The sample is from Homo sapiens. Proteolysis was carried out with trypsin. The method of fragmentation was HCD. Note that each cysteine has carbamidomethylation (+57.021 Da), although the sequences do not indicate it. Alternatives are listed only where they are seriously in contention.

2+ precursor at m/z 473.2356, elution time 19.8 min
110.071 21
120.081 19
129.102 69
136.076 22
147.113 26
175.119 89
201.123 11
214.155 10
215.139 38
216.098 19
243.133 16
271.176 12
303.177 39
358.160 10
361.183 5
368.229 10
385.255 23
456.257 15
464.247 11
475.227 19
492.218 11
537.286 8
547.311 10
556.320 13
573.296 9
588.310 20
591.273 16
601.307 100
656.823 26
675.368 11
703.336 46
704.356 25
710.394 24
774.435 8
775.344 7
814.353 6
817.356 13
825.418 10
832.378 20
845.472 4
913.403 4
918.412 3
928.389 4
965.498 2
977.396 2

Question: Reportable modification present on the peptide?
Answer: No modification to report.

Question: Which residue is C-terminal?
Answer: The residue is arginine (R).

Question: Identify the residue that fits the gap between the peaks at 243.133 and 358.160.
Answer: The interval measures 115.027 and matches aspartate (D), residue mass 115.027.

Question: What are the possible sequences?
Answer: LEDLGDQR
How sure: firm, 99%

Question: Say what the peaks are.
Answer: {"175.119": "y(1)", "215.139": "a(2)", "243.133": "b(2)", "303.177": "y(2)", "358.160": "b(3)", "475.227": "y(4)", "588.310": "y(5)", "703.336": "y(6)", "832.378": "y(7)"}